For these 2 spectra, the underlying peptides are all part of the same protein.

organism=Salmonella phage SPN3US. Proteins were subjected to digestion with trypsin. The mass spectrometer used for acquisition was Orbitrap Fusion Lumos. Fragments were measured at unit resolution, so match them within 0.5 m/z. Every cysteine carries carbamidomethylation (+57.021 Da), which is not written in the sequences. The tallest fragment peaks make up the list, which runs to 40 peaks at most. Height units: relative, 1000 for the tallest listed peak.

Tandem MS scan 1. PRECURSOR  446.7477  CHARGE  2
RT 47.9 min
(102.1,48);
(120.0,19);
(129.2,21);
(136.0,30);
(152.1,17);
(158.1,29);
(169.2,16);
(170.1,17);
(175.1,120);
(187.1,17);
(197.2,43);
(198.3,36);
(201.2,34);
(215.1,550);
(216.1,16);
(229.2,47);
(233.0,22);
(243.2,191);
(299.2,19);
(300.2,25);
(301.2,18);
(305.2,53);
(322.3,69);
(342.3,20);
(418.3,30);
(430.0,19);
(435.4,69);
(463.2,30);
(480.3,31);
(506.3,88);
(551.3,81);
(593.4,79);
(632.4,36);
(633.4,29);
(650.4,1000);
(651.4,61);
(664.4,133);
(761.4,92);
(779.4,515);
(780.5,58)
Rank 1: LEGSALFR
Chance of being right: 0.99
Matched peaks: 158.1 [y1-17]; 175.1 [y1]; 215.1 [a2]; 243.2 [b2]; 300.2 [b3]; 305.2 [y2-17]; 322.3 [y2]; 418.3 [y3-17]; 435.4 [y3]; 506.3 [y4]; 593.4 [y5]; 632.4 [y6-18]; 650.4 [y6]; 651.4 [y6 iso1]; 761.4 [y7-18]; 779.4 [y7]; 780.5 [y7 iso1]

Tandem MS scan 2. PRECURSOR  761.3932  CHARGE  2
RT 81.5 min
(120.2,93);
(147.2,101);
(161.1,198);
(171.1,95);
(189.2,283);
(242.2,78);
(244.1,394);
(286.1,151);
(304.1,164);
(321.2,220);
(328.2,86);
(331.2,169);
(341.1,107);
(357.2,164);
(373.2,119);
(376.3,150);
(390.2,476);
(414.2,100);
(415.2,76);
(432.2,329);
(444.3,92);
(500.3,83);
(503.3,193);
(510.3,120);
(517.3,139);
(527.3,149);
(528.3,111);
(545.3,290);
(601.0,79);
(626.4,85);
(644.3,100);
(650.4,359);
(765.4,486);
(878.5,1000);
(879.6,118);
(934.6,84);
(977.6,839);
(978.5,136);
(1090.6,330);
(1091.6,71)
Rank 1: TSDQLVLDFINEK
Chance of being right: 0.99
Matched peaks: 120.2 [F immonium]; 147.2 [y1]; 161.1 [a2]; 171.1 [b2-18]; 189.2 [b2]; 286.1 [b3-18]; 304.1 [b3]; 373.2 [y3-17]; 390.2 [y3]; 414.2 [b4-18]; 432.2 [b4]; 503.3 [y4]; 517.3 [a5]; 527.3 [b5-18]; 545.3 [b5]; 601.0 [y10-18^2]; 626.4 [b6-18]; 644.3 [b6]; 650.4 [y5]; 765.4 [y6]; 878.5 [y7]; 879.6 [y7 iso1]; 977.6 [y8]; 978.5 [y8 iso1]; 1090.6 [y9]; 1091.6 [y9 iso1]

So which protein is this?
Virion structural protein (SPN3US_0141, G5DEN4).

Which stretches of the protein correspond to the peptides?
TSDQLVLDFINEK (7-19), LEGSALFR (70-77).

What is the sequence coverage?
21 of 303 residues covered (7%).